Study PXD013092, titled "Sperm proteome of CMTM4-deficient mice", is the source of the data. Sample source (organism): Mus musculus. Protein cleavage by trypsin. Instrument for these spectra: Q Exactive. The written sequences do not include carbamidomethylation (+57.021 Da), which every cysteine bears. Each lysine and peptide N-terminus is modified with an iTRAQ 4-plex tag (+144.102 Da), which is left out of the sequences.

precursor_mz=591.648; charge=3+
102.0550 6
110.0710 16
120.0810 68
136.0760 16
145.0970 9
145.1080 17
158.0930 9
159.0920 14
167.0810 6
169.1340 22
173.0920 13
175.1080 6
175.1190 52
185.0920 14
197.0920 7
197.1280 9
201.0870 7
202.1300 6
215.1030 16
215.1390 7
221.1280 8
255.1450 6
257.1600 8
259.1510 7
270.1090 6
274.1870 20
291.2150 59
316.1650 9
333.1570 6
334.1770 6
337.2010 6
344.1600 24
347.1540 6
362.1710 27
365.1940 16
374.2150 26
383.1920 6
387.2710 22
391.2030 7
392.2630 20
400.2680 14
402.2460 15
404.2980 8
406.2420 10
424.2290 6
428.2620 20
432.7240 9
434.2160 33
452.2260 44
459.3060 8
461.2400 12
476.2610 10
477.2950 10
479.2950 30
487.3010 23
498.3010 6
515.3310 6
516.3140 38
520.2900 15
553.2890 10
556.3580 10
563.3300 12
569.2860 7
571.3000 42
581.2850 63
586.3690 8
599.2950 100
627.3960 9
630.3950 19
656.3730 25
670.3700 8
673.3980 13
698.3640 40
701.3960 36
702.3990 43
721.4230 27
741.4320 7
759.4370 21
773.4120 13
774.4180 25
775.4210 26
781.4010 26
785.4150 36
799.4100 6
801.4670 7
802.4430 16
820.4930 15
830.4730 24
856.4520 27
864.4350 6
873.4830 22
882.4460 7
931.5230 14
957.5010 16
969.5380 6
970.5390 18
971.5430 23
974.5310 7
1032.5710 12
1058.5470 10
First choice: GYSFVTTAER(+0.98)EIVR - probable, 90%
Modifications: citrullination on R10
Formula: C76[13C]3H125N20[15N]O25
Calculated monoisotopic mass: 1771.9226 Da
Share of listed intensity explained: 49%
Cleavages seen: 13 of 13
Order taken from the database: none
Annotated peaks: y1 = 175.1190; y2 = 274.1870; y3 = 387.2710; y4 = 516.3140; y5 = 673.3980; y5++ = 337.2010; y6 = 802.4430; y7 = 873.4830; y8 = 974.5310; b1 = 202.1300; b2 = 365.1940; b3 = 452.2260; b4 = 599.2950; b5 = 698.3640; b6 = 799.4100; y1-NH3 = 158.0930; y2-NH3 = 257.1600; y4-H2O = 498.3010; y5-NH3 = 656.3730; y6-NH3 = 785.4150; y7-NH3 = 856.4520; y8-NH3 = 957.5010; y9-NH3 = 1058.5470; b3-H2O = 434.2160; b4-H2O = 581.2850; b6-H2O = 781.4010; b7-H2O = 882.4460; a3 = 424.2290; a4 = 571.3000; a5 = 670.3700; int(TA-CO) = 145.0970; int(TA) = 173.0920; int(AE) = 201.0870; int(SFV-H2O) = 316.1650; int(SFV) = 334.1770; imm E = 102.0550; imm F = 120.0810; imm Y = 136.0760; whole tag = 145.1080